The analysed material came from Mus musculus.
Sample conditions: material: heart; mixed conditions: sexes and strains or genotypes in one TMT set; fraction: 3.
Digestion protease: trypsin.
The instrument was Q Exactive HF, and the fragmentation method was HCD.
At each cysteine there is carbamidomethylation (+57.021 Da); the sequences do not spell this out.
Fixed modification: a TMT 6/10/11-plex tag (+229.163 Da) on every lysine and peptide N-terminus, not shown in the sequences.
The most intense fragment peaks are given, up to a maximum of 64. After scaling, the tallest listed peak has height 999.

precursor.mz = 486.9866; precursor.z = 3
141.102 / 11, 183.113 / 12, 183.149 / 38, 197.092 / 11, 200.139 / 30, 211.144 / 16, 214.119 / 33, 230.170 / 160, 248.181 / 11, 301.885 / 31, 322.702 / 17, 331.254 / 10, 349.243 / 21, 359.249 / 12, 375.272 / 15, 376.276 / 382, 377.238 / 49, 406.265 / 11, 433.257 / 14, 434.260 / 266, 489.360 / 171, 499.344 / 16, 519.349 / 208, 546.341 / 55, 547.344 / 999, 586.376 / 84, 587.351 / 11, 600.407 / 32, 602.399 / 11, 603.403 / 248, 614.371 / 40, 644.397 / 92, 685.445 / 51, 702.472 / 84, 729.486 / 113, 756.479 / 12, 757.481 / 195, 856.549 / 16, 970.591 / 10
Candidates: {"FGLPIVNLK": "almost certain, 99%"}
Modifications: only the fixed ones
Theoretical neutral mass: 1457.9376 Da
Precursor error: +0.3 ppm
Intensity explained: 91%
Cleavages seen: 8 of 8
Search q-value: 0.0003
Species: Mus musculus
Marked peaks: int. LP-28 at 183.149, int. LP at 211.144, int. VN at 214.119, tag ion at 230.170, a1 at 349.243, y1-17 at 359.249, y1 at 376.276, b1 at 377.238, a2 at 406.265, b2 at 434.260, y2 at 489.360, a3 at 519.349, b3 at 547.344, y3-17 at 586.376, y3 at 603.403, b4 at 644.397, y4-17 at 685.445, y4 at 702.472, a5 at 729.486, b5 at 757.481, b6 at 856.549, b7 at 970.591